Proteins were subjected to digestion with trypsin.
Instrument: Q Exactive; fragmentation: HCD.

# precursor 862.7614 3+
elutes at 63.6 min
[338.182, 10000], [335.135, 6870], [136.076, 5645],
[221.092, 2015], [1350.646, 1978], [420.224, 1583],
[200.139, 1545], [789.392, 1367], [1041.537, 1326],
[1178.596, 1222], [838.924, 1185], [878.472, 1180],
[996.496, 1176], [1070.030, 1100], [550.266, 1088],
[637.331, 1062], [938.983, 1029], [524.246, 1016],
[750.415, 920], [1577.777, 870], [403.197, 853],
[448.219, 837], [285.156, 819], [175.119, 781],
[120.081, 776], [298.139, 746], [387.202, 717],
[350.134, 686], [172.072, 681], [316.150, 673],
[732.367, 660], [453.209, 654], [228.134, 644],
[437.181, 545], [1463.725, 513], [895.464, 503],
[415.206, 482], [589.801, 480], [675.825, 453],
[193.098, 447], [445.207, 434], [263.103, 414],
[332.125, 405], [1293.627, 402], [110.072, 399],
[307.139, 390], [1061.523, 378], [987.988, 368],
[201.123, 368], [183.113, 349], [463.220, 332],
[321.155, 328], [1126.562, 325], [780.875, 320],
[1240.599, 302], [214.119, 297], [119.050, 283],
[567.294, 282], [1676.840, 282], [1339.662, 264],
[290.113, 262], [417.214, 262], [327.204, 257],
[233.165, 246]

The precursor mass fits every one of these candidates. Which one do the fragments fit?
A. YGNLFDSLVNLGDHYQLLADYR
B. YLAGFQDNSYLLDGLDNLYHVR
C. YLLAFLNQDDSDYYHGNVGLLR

Which one? A, YGNLFDSLVNLGDHYQLLADYR. Matched b and y ions stand at 26 for A, 1 for B and 1 for C.

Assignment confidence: 99%
Peak identities: [(110.07, "H immonium"), (120.08, "F immonium"), (136.08, "Y immonium"), (172.07, "internal-GN"), (175.12, "y1"), (183.11, "internal-SL-18"), (193.10, "a2"), (200.14, "internal-NL-28"), (201.12, "internal-SL"), (214.12, "internal-VN"), (221.09, "b2"), (228.13, "internal-NL"), (263.10, "internal-FD"), (285.16, "internal-GNL"), (298.14, "internal-DSL-18"), (307.14, "a3"), (316.15, "internal-DSL"), (321.16, "y2-17"), (327.20, "internal-LVN"), (332.13, "internal-FDS-18"), (335.14, "b3"), (338.18, "y2"), (350.13, "internal-FDS"), (420.22, "a4"), (448.22, "b4"), (453.21, "y3"), (463.22, "internal-LFDS"), (524.25, "y4"), (589.80, "y9^2"), (637.33, "y5"), (675.83, "y11^2"), (732.37, "y12^2"), (750.42, "y6"), (780.88, "y13-17^2"), (789.39, "y13^2"), (838.92, "y14^2"), (878.47, "y7"), (895.46, "y15^2"), (938.98, "y16^2"), (987.99, "y17-17^2"), (996.50, "y17^2"), (1041.54, "y8"), (1061.52, "y18-17^2"), (1070.03, "y18^2"), (1126.56, "y19^2"), (1178.60, "y9"), (1293.63, "parent^2"), (1350.65, "y11"), (1463.73, "y12"), (1577.78, "y13"), (1676.84, "y14")]